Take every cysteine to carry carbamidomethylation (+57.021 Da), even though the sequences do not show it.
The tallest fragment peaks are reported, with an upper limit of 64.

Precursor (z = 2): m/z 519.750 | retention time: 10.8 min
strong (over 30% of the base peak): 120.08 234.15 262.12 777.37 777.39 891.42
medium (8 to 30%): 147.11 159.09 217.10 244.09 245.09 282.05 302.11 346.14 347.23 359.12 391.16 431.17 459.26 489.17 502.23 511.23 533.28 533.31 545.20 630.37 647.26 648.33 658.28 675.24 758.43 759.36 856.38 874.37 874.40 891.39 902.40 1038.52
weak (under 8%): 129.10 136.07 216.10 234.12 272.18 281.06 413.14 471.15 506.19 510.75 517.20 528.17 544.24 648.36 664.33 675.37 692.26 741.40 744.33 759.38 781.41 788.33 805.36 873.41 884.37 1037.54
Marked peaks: [(120.08, "imm F"), (129.10, "y1-H2O"), (147.11, "y1"), (159.09, "imm W"), (216.10, "int(NE-CO)"), (234.12, "a2"), (234.15, "y2"), (244.09, "int(NE)"), (245.09, "b2-NH3"), (262.12, "b2"), (347.23, "y3"), (359.12, "int(NED)"), (391.16, "b3"), (489.17, "b4-NH3"), (506.19, "b4"), (510.75, "prec-H2O++"), (511.23, "prec-NH3++"), (533.31, "y4"), (544.24, "int(EDWI)"), (648.33, "y5"), (675.24, "b5-NH3"), (692.26, "b5"), (759.36, "y6-H2O"), (777.37, "y6"), (788.33, "b6-NH3"), (805.36, "b6"), (873.41, "y7-H2O"), (874.37, "b7-H2O"), (874.40, "y7-NH3"), (891.42, "y7")]
Peptide call: FNEDWISK, confident, 99%
Elemental formula: C48H67N11O15 | Bonds covered: 7 of 7 | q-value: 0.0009 | Protein match: TonB-dependent siderophore receptor (YA0595_07180, A0AAW4DWC7) | Position in protein: 333-340 | Taxon: Pseudomonas syringae | Order not shown by the fragments: none

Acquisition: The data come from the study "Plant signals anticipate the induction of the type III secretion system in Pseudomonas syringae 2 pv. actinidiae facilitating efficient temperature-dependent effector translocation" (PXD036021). Species of origin: Pseudomonas syringae. The protein sample was treated with trypsin for digestion. Source instrument: TripleTOF 5600.